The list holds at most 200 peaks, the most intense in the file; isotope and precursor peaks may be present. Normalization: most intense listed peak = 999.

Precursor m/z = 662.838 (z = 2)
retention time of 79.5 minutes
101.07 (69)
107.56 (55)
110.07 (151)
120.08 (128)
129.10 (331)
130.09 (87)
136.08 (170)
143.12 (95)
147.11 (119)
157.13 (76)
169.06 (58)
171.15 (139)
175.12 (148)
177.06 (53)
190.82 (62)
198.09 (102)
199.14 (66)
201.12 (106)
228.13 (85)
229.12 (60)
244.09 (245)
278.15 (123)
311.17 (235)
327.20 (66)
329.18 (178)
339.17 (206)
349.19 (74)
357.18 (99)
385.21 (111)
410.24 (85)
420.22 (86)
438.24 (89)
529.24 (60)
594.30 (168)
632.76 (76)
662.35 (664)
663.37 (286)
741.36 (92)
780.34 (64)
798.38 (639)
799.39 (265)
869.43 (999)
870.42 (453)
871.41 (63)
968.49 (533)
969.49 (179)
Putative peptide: EGGLVAGFYQQR
Confidence: almost certain
Elemental formula: C59H89N17O18
Calculated mass: 1323.6571 Da
Intensity explained: 59%
Protein: RNA methyltransferase (BATR1942_00900, A0ABM5LTN3)
Position in protein: 145-156
Species: Bacillus atrophaeus
Fragment annotation: y7 at 869.43 | y6 at 798.38 | y8 at 968.49 | y7+i at 870.42 | y6+i at 799.39 | b3 at 244.09 | b4-H2O at 339.17 | y8+i at 969.49 | a4 at 329.18 | imm Y at 136.08 | y4 at 594.30 | y1 at 175.12 | imm F at 120.08 | b4 at 357.18 | y5 at 741.36 | b5-H2O at 438.24 | internal-GGL at 228.13 | imm Q at 101.07 | internal-GGLV at 327.20 | b2-H2O at 169.06

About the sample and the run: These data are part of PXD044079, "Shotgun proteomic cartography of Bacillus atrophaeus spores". Sampled organism(s): Bacillus atrophaeus ATCC 9372. Sample conditions: strain: ATCC 9372; material: spores; extract: SDS-PAGE single band, trypsin digest. For digestion, trypsin was used. For these measurements the instrument was Q Exactive HF.